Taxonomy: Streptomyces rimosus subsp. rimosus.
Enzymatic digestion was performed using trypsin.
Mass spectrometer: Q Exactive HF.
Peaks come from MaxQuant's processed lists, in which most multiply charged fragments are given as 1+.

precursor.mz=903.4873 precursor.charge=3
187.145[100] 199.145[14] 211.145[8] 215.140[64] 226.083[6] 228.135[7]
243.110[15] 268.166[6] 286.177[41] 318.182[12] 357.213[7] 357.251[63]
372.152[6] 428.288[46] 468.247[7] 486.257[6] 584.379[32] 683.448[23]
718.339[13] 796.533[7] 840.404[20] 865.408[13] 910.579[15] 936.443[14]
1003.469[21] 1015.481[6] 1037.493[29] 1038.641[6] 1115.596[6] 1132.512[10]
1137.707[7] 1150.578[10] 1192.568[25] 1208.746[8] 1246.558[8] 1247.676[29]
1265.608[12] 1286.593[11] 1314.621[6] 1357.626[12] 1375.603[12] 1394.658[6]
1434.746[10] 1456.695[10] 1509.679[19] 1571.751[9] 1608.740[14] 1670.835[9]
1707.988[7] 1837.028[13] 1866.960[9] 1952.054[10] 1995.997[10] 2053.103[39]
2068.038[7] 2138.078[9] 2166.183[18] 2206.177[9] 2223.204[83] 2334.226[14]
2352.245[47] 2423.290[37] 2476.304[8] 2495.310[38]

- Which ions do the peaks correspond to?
  357.251 [y3 +PLK], 428.288 [y4 +A], 584.379 [y6 +GV], 683.448 [y7 +V], 796.533 [y8 +L], 910.579 [y9 +N], 1038.641 [y10 +Q], 1137.707 [y11 +V], 1208.746 [y12 +A], 1707.988 [y16], 1837.028 [y17 +E], 1952.054 [y18 +D], 2053.103 [y19 +T], 2166.183 [y20 +L], 2223.204 [y21 +G], 2423.290 [y23 +AE], 1247.676 [y24 2+ +A], 215.140 [b2 +TL], 286.177 [b3 +A], 357.213 [b4 +A], 486.257 [b5 +E], 1571.751 [b15], 1670.835 [b16 +V], 2206.177 [y21-NH3], 2476.304 [y24-H2O], 268.166 [b3-H2O], 468.247 [b5-H2O], 2334.226 [b23-H2O], 187.145 [a2], 211.145 [int PL], 228.135 [int VQ], 243.110 [int QN]

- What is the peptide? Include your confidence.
  TLAAEGLTDEERDVAVQNLVGVAPLK
Estimated probability: 0.99

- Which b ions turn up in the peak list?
  b2, b3, b4, b5, b15 and b16.

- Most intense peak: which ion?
  m/z 187.145 is labelled a2, which refers to the first 2 residues (TL), charge 1+, minus CO.

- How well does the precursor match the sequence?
  Calculated m/z: 903.4870; error: +0.3 ppm.